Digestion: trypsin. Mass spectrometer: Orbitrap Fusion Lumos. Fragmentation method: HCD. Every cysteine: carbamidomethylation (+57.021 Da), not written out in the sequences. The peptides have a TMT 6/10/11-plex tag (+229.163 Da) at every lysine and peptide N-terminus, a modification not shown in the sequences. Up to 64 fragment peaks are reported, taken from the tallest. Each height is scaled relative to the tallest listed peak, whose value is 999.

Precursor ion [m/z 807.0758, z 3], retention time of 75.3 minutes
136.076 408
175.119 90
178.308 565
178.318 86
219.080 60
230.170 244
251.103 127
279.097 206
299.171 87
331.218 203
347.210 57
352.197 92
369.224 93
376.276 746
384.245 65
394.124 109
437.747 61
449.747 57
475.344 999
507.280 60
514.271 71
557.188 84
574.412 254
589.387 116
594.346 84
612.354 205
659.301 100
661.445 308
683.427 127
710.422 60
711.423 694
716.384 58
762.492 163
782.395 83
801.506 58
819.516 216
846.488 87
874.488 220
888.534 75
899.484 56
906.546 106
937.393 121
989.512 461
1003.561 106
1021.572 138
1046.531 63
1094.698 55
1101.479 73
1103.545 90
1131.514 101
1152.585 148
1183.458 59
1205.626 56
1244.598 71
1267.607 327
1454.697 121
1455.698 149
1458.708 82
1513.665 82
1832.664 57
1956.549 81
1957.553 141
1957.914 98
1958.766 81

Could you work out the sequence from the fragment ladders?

The precursor at m/z 807.0758, charge 3+, has a neutral mass of 2418.206 Da.

Series: y; read from: C-terminus; start: water plus a proton (19.018):
y1 376.276: +357.258 = K(+229.16)
y2 475.344: +99.068 = V
y3 574.412: +99.068 = V
y4 661.445: +87.033 = S
y5 762.492: +101.047 = T
y6 819.516: +57.024 = G
y7 906.546: +87.030 = S
y8 1021.572: +115.026 = D
End of the y ladder to MH+: 1397.64 = a stretch that the mass alone does not identify

Take a proton (1.007) as the start and read the b series from the N-terminus:
b1 331.218: +330.211 = T with the terminal +229.16
b 612.354: +281.136 = a stretch that the mass alone does not identify
b 711.423: +99.069 = V
b 874.488: +163.065 = Y
b 989.512: +115.024 = D
b 1152.585: +163.073 = Y
b 1267.607: +115.022 = D
b 1513.665: +246.058 = a gap that could be D + M

Joining the ladders at b 1267.607 and y 1021.572: 131.04 = M

The steps fix T[gap 281.136]VYDYDMDSGTSVVK, where a mass stands for residues that they leave open.

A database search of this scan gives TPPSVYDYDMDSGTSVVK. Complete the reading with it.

- PPS: calculated 281.138, observed 281.136
The whole peptide comes to 2418.203 Da, against 2418.206 measured.

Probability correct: 99%
Marked peaks:
376.276	y1
475.344	y2
574.412	y3
661.445	y4
762.492	y5
819.516	y6
906.546	y7
1021.572	y8
331.218	b1
612.354	b4
711.423	b5
874.488	b6
989.512	b7
1152.585	b8
1267.607	b9
1513.665	b11
801.506	y6-H2O
888.534	y7-H2O
1003.561	y8-H2O
594.346	b4-H2O
683.427	a5
846.488	a6
251.103	internal YD-CO
279.097	internal YD
394.124	internal DYD
557.188	internal YDYD
659.301	internal PPSVYD
136.076	imm. Y
230.170	cleaved tag